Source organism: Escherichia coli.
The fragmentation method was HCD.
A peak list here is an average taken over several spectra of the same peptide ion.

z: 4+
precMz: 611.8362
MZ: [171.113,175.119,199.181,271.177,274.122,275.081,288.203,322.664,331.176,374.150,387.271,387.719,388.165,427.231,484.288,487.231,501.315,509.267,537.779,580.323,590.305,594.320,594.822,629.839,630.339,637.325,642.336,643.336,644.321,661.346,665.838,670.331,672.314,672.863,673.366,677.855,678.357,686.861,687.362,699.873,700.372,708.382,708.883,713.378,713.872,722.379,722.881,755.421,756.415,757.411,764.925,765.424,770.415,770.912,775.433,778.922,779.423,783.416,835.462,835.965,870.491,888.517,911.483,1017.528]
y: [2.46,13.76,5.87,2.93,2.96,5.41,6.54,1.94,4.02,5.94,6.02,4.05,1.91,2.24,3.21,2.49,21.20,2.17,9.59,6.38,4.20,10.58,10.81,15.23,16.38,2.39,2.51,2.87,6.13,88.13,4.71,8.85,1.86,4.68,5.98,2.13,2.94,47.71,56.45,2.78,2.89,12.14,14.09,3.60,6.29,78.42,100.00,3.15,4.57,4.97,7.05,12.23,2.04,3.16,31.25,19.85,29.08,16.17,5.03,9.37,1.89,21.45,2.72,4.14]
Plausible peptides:
  LGSQFHIPHGLAN[+0.9840]ALLIC[+57.0215]NVIR [99%]
Formula: C110H178N32O29S
From protein: Bifunctional aldehyde-alcohol dehydrogenase AdhE (adhE, P0A9Q7)
Location: 729-750
Organism: Escherichia coli
Annotation: b2 (171.113), y1 (175.119), y2-NH3 (271.177), internal-IC[+57.0215] (274.122), internal-C[+57.0215]N (275.081), y2 (288.203), y5-NH3++ (322.664), y5++ (331.176), internal-C[+57.0215]NV (374.150), y3 (387.271), y6++ (387.719), internal-IC[+57.0215]N (388.165), y4-NH3 (484.288), internal-IC[+57.0215]NV (487.231), y4 (501.315), b9++ (509.267), b10++ (537.779), b11++ (594.320), b11++ M+1 (594.822), b12++ (629.839), b12++ M+1 (630.339), a6 (642.336), y5-NH3 (644.321), y5 (661.346), b6 (670.331), b14-H2O++ (713.872), a7 (755.421), b21+++ (757.411), b15-H2O++ (770.415), b15-H2O++ M+1 (770.912), b7 (783.416), y7-NH3 (870.491), b9 (1017.528)